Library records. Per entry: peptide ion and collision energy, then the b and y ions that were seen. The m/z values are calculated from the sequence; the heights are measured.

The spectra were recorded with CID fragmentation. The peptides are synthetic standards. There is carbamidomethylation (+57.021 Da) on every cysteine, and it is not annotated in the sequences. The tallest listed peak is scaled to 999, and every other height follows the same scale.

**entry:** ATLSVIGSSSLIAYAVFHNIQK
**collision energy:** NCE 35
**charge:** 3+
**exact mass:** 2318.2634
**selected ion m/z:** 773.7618
No.,Product m/z,rel. int.,Annotation
1,286.176,10,b(3)
2,373.208,30,b(4)
3,472.277,50,b(5)
4,502.298,10,y(4)
5,560.301,10,y(9)++
6,585.361,40,b(6)
7,595.819,10,y(10)++
8,642.382,90,b(7)
9,652.362,30,y(11)++
10,708.904,60,y(12)++
11,729.414,60,b(8)
12,752.420,100,y(13)++
13,795.936,80,y(14)++
14,816.446,20,b(9)
15,839.452,160,y(15)++
16,867.962,779,y(16)++
17,903.478,20,b(10)
18,909.493,10,b(18)++
19,924.504,999,y(17)++
20,956.531,20,y(8)
21,966.515,20,b(19)++
22,974.039,260,y(18)++
23,1016.562,20,b(11)
24,1017.555,200,y(19)++
25,1023.057,40,b(20)++
26,1074.097,90,y(20)++
27,1087.086,10,b(21)++
28,1190.632,10,y(10)

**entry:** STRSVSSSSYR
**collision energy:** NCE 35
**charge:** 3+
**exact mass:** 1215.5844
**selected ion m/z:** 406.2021
No.,Product m/z,rel. int.,Annotation
1,175.119,285,y(1)
2,256.627,428,y(4)++
3,266.148,571,b(5)++
4,300.143,571,y(5)++
5,309.664,428,b(6)++
6,338.182,285,y(2)
7,343.659,999,y(6)++
8,353.180,285,b(7)++
9,396.696,143,b(8)++
10,425.214,856,y(3)
11,512.246,999,y(4)
12,514.760,285,y(9)++
13,531.289,856,b(5)
14,599.278,714,y(5)
15,618.321,428,b(6)
16,686.310,428,y(6)

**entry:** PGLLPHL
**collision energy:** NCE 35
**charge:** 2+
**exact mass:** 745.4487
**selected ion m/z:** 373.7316
No.,Product m/z,rel. int.,Annotation
1,132.102,30,y(1)
2,155.081,160,b(2)
3,240.152,20,y(4)++
4,268.166,240,b(3)
5,269.161,140,y(2)
6,308.184,999,b(6)++
7,366.214,390,y(3)
8,381.250,80,b(4)
9,478.302,220,b(5)
10,479.298,190,y(4)
11,592.382,190,y(5)
12,615.361,100,b(6)
13,649.403,320,y(6)

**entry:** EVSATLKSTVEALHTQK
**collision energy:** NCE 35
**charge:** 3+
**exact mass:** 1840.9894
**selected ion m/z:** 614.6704
No.,Product m/z,rel. int.,Annotation
1,229.118,40,b(2)
2,257.143,40,y(4)++
3,275.171,10,y(2)
4,313.685,30,y(5)++
5,349.203,50,y(6)++
6,376.219,100,y(3)
7,413.725,80,y(7)++
8,459.251,20,b(9)++
9,463.259,20,y(8)++
10,488.235,20,b(5)
11,508.785,30,b(10)++
12,513.278,160,y(4)
13,557.299,60,y(10)++
14,573.306,40,b(11)++
15,601.319,30,b(6)
16,608.825,999,b(12)++
17,621.346,40,y(11)++
18,626.362,90,y(5)
19,665.367,30,b(13)++
20,677.888,110,y(12)++
21,697.399,100,y(6)
22,728.412,210,y(13)++
23,729.414,40,b(7)
24,733.896,60,b(14)++
25,763.930,110,y(14)++
26,784.420,30,b(15)++
27,807.446,819,y(15)++
28,816.446,20,b(8)
29,826.442,120,y(7)
30,848.449,80,b(16)++
31,856.981,30,y(16)++
32,917.494,20,b(9)
33,925.510,20,y(8)
34,1026.558,10,y(9)

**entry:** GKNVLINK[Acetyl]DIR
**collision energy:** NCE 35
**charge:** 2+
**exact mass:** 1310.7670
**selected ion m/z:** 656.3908
No.,Product m/z,rel. int.,Annotation
1,186.124,20,b(2)
2,288.203,679,y(2)
3,300.167,60,b(3)
4,370.227,20,b(7)++
5,399.235,150,b(4)
6,403.230,80,y(3)
7,455.279,10,b(8)++
8,457.277,10,y(7)++
9,506.811,10,y(8)++
10,512.319,190,b(5)
11,512.793,30,b(9)++
12,563.833,10,y(9)++
13,569.335,10,b(10)++
14,573.336,90,y(4)
15,625.403,330,b(6)
16,627.880,60,y(10)++
17,687.378,579,y(5)
18,739.446,40,b(7)
19,800.462,769,y(6)
20,909.552,60,b(8)
21,913.547,929,y(7)
22,1012.615,250,y(8)
23,1024.579,999,b(9)
24,1126.658,330,y(9)
25,1137.663,80,b(10)

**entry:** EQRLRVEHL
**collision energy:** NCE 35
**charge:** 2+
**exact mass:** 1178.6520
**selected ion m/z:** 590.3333
No.,Product m/z,rel. int.,Annotation
1,249.140,20,y(4)++
2,269.161,60,y(2)
3,342.201,20,b(5)++
4,391.735,50,b(6)++
5,414.210,20,b(3)
6,456.257,160,b(7)++
7,461.783,10,y(7)++
8,497.272,50,y(4)
9,524.786,370,b(8)++
10,525.812,999,y(8)++
11,527.294,10,b(4)
12,653.373,10,y(5)
13,683.395,20,b(5)
14,766.457,60,y(6)
15,782.463,10,b(6)
16,911.506,40,b(7)